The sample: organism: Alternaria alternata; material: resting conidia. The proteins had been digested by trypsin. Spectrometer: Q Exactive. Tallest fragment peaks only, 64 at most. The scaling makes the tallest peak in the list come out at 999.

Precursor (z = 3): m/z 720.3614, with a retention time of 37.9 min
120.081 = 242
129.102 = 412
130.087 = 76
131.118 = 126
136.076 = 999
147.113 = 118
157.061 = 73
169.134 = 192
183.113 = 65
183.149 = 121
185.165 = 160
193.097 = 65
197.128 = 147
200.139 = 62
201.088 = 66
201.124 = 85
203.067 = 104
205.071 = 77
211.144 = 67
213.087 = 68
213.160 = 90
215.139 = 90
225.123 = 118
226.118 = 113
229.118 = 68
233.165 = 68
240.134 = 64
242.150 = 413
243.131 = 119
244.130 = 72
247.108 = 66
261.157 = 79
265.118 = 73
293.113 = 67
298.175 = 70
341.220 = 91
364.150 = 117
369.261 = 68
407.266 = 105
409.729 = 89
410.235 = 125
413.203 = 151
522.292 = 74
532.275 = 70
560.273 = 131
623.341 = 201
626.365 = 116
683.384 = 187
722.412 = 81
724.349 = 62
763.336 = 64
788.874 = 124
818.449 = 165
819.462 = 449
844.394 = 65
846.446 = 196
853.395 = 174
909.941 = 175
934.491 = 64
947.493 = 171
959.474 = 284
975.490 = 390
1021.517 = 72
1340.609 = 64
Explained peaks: 120.081 is Imm-F, 129.102 is y1-H2O, 130.087 is y1-NH3, 136.076 is Imm-Y, 147.113 is y1, 169.134 is int PV-CO, 183.113 is int VT-H2O, 185.165 is a2, 197.128 is int PV, 201.124 is int VT, 203.067 is int SD, 213.087 is int DP, 213.160 is b2, 265.118 is int YE-CO, 293.113 is int YE, 298.175 is int PVT, 364.150 is int TDF, 369.261 is b3, 407.266 is y3, 410.235 is y7++, 413.203 is int DPVT, 522.292 is y4, 560.273 is int PVTDF, 623.341 is y5, 626.365 is b5, 683.384 is b6, 722.412 is y6, 818.449 is a7, 819.462 is y7, 846.446 is b7, 934.491 is y8, 947.493 is a8, 975.490 is b8, 1021.517 is y9, 1340.609 is b11
Candidate peptides:
1) IVRQEGYEYSDPVTDFIK, probability 99%
Elemental formula: C98H147N23O32; Theoretical neutral mass: 2158.0582 Da; Cleavages seen: 14 of 17; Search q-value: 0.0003; Residues whose order the peaks leave open: I1-V2, Q4-E5, F16-I17